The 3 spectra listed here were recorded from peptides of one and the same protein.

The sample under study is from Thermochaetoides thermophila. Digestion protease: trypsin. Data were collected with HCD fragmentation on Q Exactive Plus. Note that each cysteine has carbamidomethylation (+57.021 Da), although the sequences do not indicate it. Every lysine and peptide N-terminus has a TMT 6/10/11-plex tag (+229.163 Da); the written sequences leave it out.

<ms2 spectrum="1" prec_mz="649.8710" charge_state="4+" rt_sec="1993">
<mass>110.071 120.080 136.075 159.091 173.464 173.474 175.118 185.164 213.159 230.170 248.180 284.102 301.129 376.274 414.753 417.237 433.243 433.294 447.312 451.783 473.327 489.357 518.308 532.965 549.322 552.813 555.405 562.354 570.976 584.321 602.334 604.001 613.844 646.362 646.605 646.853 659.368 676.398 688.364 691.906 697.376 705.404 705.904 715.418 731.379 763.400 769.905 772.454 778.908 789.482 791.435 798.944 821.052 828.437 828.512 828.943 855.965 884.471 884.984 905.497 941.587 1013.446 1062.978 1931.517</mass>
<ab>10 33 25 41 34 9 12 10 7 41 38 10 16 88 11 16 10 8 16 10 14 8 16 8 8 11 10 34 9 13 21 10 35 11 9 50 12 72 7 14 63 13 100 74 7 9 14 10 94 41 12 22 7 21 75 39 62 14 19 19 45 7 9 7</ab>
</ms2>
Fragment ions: 376.274: y1 +K, 447.312: y2 +A, 451.783: y6²⁺, 552.813: y8²⁺ +SD, 646.853: y10²⁺ +ST, 697.376: y11²⁺ +T, 778.908: y12²⁺ +Y, 828.437: y13²⁺ +V, 884.984: y14²⁺ +L, 602.334: b4, 715.418: b5 +L, 941.587: b7 +LL, 769.905: y12-H2O²⁺, 584.321: b4-H2O, 185.164: int LV-CO, 213.159: int LV, 136.075: Y immonium, 230.170: intact tag, 828.943: y13²⁺ isotope
Possible sequences:
#1 DLGSLLLVYTSTSDREGLAK (almost certain)

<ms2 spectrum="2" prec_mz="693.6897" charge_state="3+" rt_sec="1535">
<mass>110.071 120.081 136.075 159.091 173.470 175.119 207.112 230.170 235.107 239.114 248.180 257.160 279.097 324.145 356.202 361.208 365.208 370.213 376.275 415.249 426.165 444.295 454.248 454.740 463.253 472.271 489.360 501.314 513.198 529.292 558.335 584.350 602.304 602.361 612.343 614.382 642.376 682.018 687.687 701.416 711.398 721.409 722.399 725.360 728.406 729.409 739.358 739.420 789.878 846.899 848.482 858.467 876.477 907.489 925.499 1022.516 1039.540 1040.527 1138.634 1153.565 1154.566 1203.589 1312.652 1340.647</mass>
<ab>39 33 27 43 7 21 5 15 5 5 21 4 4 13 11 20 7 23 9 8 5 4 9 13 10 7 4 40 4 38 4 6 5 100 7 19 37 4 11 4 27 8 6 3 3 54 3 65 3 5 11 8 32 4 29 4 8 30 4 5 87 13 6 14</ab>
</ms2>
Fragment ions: 175.119: y1 +R, 444.295: y4 +GLV, 501.314: y5 +G, 602.361: y6 +T, 739.420: y7 +H, 370.213: y7²⁺, 925.499: y8 +W, 463.253: y8²⁺, 1040.527: y9 +D, 1203.589: y10 +Y, 602.304: y10²⁺, 415.249: b2 +GQ, 472.271: b3 +G, 529.292: b4 +G, 642.376: b5 +I, 729.409: b6 +S, 876.477: b7 +F, 1039.540: b8 +Y, 1154.566: b9 +D, 1340.647: b10 +W, 739.358: b11²⁺ +H, 789.878: b12²⁺ +T, 846.899: b14²⁺ +GG, 257.160: y2-NH3, 584.350: y6-H2O, 721.409: y7-H2O, 722.399: y7-NH3, 361.208: y7-H2O²⁺, 907.489: y8-H2O, 454.248: y8-H2O²⁺, 454.740: y8-NH3²⁺, 711.398: b6-H2O, 858.467: b7-H2O, 1022.516: b8-NH3, 614.382: a5, 701.416: a6, 848.482: a7, 1312.652: a10, 687.687: prec-H2O³⁺, 207.112: int SF-CO, 235.107: int SF, 239.114: int HT, 279.097: int YD, 324.145: int WH, 426.165: int FYD, 513.198: int SFYD, 110.071: H immonium, 120.081: F immonium, 136.075: Y immonium, 159.091: W immonium, 230.170: intact tag
Possible sequences:
#1 GQGGISFYDWHTGGLVR (almost certain)

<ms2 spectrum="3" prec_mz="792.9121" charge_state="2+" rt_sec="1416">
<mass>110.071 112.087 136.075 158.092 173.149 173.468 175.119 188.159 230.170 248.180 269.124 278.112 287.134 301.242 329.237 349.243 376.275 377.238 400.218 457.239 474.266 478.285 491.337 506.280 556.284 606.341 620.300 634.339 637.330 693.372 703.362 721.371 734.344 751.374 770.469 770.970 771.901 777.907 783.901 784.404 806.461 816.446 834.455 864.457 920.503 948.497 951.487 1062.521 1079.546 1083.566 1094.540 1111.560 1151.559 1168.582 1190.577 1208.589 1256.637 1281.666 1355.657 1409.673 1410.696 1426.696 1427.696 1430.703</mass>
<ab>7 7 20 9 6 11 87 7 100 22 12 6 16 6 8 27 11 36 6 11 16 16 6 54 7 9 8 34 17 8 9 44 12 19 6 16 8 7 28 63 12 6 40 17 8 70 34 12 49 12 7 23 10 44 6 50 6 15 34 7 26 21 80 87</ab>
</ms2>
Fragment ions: 175.119: y1 +R, 474.266: y4 +GLE, 637.330: y5 +Y, 751.374: y6 +N, 864.457: y7 +L, 951.487: y8 +S, 1079.546: y9 +Q, 1208.589: y10 +E, 377.238: b1 +F, 506.280: b2 +E, 634.339: b3 +Q, 721.371: b4 +S, 834.455: b5 +L, 948.497: b6 +N, 1111.560: b7 +Y, 1168.582: b8 +G, 1281.666: b9 +L, 1410.696: b10 +E, 158.092: y1-NH3, 287.134: y2-NH3, 400.218: y3-NH3, 457.239: y4-NH3, 620.300: y5-NH3, 734.344: y6-NH3, 1062.521: y9-NH3, 1190.577: y10-H2O, 703.362: b4-H2O, 816.446: b5-H2O, 1094.540: b7-NH3, 1151.559: b8-NH3, 349.243: a1, 478.285: a2, 606.341: a3, 693.372: a4, 806.461: a5, 920.503: a6, 1083.566: a7, 783.901: prec-H2O²⁺, 784.404: prec-NH3²⁺, 278.112: int NY, 112.087: R-NH3 immonium, 136.075: Y immonium, 230.170: intact tag
Possible sequences:
#1 FEQSLNYGLER (almost certain)

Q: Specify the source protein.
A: Coatomer subunit beta' (CTHT_0037490, G0S7Y9, Chaetomium thermophilum).

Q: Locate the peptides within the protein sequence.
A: FEQSLNYGLER (262-272), GQGGISFYDWHTGGLVR (443-459), DLGSLLLVYTSTSDREGLAK (694-713).

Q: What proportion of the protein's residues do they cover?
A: Covered residues: 48/833 (6%).